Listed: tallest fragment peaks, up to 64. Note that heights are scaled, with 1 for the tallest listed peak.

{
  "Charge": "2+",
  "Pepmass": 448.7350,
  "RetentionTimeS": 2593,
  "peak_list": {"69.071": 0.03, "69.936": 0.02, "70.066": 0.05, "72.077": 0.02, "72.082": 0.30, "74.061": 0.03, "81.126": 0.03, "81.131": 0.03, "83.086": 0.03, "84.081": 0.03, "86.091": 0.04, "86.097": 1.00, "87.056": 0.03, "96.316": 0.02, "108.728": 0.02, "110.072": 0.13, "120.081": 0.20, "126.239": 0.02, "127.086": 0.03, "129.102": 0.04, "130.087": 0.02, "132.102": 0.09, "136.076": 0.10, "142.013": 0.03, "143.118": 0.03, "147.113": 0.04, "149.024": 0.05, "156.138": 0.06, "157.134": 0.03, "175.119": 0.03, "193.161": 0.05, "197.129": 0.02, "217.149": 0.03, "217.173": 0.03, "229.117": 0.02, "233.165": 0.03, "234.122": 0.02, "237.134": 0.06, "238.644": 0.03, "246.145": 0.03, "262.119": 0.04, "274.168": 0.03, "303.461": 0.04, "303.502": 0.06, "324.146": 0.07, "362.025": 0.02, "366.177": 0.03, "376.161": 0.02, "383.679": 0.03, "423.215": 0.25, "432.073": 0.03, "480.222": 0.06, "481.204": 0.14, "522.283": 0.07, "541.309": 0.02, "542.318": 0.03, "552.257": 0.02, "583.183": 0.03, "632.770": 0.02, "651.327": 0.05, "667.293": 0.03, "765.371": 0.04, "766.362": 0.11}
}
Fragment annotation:
132.10	y1+ +I
246.15	y2+ +N
423.22	b3+ +VWH
522.28	b4+ +V
651.33	b5+ +E
765.37	b6+ +N
229.12	y2-NH3+
237.13	int. HV
324.15	int. WH
366.18	int. HVE
480.22	int. HVEN
552.26	int. WHVE
72.08	imm. V
86.10	imm. L/I
87.06	imm. N
110.07	imm. H
Ranking:
- VWHVENI (0.90)
Modified residues: none
Molecular formula: C42H61N11O11
Calculated monoisotopic mass: 895.4552 Da
Intensity explained: 54%
Bond coverage: 4 of 6
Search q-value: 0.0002
Neutral mass: 895.455 Da
Order taken from the database: V1-H3

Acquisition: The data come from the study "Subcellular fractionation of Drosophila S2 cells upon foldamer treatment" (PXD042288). Derived from Drosophila melanogaster. Recorded for this sample: material: cultured cells; medium: Schneider's Drosophila medium; time: 48 h. The protease here was trypsin. MS2 spectra: HCD, acquired on Q Exactive HF.